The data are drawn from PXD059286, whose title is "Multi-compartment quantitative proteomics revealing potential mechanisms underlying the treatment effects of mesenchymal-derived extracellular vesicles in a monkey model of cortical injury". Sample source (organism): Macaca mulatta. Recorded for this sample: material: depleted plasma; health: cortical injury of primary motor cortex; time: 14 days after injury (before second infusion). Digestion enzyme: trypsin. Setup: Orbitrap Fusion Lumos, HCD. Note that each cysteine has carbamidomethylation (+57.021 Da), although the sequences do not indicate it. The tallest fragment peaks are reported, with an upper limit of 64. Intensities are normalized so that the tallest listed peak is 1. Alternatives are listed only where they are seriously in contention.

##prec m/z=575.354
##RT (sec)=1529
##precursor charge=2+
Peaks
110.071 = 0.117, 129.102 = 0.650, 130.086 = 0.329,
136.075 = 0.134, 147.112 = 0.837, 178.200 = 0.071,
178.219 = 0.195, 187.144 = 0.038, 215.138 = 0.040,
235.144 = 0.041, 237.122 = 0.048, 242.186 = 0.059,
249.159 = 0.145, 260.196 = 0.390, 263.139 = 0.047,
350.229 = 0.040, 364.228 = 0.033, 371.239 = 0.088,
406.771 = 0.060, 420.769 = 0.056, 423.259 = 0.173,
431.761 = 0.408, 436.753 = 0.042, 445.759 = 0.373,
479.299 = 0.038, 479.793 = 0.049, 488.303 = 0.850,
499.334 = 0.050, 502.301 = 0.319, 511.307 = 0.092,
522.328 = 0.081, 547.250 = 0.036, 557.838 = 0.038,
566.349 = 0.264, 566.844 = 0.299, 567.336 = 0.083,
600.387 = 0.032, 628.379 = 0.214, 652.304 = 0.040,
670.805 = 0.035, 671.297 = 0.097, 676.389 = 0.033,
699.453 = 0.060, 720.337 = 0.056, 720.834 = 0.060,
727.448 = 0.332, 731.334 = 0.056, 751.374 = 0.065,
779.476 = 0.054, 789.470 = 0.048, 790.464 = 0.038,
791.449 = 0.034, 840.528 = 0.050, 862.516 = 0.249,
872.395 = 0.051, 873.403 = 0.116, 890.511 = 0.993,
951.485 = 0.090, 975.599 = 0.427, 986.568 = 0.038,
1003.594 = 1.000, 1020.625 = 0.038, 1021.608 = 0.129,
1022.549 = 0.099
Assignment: LTRKEVYIK [99%]
Mods: none
Molecular formula: C53H92N14O14
Theoretical neutral mass: 1148.6917 Da
Order not shown by the fragments: L1-T2
Assigned peaks: 147.112 is y1 +K; 260.196 is y2 +I; 423.259 is y3 +Y; 522.328 is y4 +V; 779.476 is y6 +KE; 215.138 is b2 +LT; 371.239 is b3 +R; 499.334 is b4 +K; 628.379 is b5 +E; 727.448 is b6 +V; 364.228 is b6^2; 890.511 is b7 +Y; 445.759 is b7^2; 1003.594 is b8 +I; 502.301 is b8^2; 129.102 is y1-H2O; 130.086 is y1-NH3; 242.186 is y2-H2O; 436.753 is b7-H2O^2; 986.568 is b8-NH3; 187.144 is a2; 600.387 is a5; 699.453 is a6; 862.516 is a7; 975.599 is a8; 566.349 is precursor-H2O^2; 566.844 is precursor-NH3^2; 235.144 is internal VY-CO; 263.139 is internal VY; 136.075 is imm Y